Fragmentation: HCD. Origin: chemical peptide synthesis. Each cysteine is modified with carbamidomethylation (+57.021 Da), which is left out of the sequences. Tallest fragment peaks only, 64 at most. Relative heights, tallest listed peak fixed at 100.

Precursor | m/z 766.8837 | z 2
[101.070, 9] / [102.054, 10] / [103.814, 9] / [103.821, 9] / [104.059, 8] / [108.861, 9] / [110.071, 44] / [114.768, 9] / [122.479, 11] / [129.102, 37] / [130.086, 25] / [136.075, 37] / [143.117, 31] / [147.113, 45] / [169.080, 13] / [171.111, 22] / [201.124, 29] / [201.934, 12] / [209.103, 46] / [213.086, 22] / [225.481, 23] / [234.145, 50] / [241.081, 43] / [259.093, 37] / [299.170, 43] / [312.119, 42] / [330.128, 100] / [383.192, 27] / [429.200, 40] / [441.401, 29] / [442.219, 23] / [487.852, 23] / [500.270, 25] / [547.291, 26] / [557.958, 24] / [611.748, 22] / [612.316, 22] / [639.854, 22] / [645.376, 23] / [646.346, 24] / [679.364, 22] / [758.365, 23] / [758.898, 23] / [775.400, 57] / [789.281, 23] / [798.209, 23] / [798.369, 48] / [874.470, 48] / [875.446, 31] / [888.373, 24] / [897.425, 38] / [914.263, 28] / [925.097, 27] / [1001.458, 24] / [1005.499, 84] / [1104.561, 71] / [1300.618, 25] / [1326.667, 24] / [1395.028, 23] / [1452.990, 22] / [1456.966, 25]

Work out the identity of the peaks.
- 147.11: y1
- 547.29: y5
- 646.35: y6
- 775.40: y7
- 874.47: y8
- 1005.50: y9
- 1104.56: y10
- 259.09: b2
- 330.13: b3
- 429.20: b4
- 758.37: b7
- 129.10: y1-H2O
- 130.09: y1-NH3
- 201.12: y2-NH3
- 241.08: b2-H2O
- 312.12: b3-H2O
- 102.05: a1
- 101.07: imm. Q

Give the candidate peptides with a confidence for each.
EEAVVMVEVNQSAK, probability 99%

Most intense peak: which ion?
What appears at m/z 330.128 is b3, namely the first 3 residues (EEA), charge 1+.

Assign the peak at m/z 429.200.
m/z 429.200 is labelled b4, which refers to the first 4 residues (EEAV), charge 1+.

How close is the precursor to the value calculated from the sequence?
Calculated m/z: 766.8849; error: -1.5 ppm.

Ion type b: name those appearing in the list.
b2, b3, b4 and b7.